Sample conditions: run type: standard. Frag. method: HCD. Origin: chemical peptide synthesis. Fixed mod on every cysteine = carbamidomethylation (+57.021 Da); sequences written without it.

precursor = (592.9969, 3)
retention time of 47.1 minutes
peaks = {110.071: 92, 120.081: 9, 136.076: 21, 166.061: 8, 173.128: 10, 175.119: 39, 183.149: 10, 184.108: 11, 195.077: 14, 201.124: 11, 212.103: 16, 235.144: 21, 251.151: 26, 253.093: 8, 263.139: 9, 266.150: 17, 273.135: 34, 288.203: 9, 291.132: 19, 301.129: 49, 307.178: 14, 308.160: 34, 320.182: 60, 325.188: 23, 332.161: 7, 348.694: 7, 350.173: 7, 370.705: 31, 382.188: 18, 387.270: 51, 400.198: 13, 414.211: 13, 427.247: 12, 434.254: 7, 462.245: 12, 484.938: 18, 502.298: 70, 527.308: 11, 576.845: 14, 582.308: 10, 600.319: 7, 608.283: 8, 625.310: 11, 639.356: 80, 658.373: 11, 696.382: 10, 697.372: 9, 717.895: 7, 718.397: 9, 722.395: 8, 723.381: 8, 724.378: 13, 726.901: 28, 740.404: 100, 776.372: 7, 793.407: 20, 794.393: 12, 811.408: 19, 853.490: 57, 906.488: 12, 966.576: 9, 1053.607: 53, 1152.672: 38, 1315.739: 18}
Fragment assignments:
y6	740.40
H immonium	110.07
y5	639.36
y4	502.30
y5^2	320.18
y7	853.49
y9	1053.61
y3	387.27
internal-HY	301.13
y1	175.12
y10	1152.67
b3-NH3	308.16
internal-HY-CO	273.14
y6^2	370.71
y12^2	726.90
internal-LH	251.15
b3	325.19
internal-YV-CO	235.14
Y immonium	136.08
b7-H2O	793.41
b7	811.41
y11	1315.74
y12^3	484.94
b2	212.10
b3-H2O	307.18
b2-NH3	195.08
y10^2	576.85
b6	724.38
internal-HYV	400.20
internal-LHY	414.21
y7^2	427.25
b4	462.25
b8-H2O	906.49
a2	184.11
y11^2	658.37
internal-SI	201.12
y9^2	527.31
b5	625.31
internal-SI-CO	173.13
a6	696.38
y2	288.20
internal-YV	263.14
y12-H2O^2+i	718.40
y8	966.58
b5-NH3	608.28
internal-HD	253.09
y6-H2O	722.40
y6-NH3	723.38
internal-YVS-H2O	332.16
y12-H2O^2	717.90
internal-YVS	350.17
a4	434.25
Call: NPLHYVSILTHDVIR (confidence 99%)
Precursor error: +0.3 ppm; Intensity explained: 91%; Bonds covered: 13 of 14; Measured neutral mass: 1775.969 Da